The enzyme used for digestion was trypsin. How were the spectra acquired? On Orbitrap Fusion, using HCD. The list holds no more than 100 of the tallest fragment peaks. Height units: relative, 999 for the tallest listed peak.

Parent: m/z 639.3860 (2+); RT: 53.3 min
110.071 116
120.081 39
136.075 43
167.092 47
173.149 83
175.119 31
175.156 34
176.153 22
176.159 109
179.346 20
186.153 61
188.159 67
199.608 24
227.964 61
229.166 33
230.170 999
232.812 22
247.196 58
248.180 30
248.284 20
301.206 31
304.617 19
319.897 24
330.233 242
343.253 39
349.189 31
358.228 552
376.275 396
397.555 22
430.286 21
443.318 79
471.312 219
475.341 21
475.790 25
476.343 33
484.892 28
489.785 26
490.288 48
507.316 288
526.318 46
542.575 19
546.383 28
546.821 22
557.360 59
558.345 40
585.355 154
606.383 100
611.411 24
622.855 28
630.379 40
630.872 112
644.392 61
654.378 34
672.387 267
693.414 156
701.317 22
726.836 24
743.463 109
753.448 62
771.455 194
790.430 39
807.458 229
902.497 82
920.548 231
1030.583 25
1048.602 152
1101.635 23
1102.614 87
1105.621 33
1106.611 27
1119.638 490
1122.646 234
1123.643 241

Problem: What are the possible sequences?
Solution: [+229.1629]-QLNSVMK[+229.1629]
How sure: confident, 99%
Could also be: none in contention

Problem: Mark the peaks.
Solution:
ion	m/z
tag ion	230.170
b1	358.228
y1	376.275
y2	507.316
b4	672.387
a1	330.233
y6	920.548
y5	807.458
b2	471.312
b5	771.455
y4	693.414
b3	585.355
prec-NH3++	630.872
a5	743.463
y3	606.383
b6	902.497
a2	443.318
b5-H2O	753.448
a4	644.392
a3	557.360
y2-NH3	490.288
prec-H2O++	630.379
y5-NH3	790.430
b4-H2O	654.378

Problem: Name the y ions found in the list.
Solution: y1, y2, y3, y4, y5 and y6.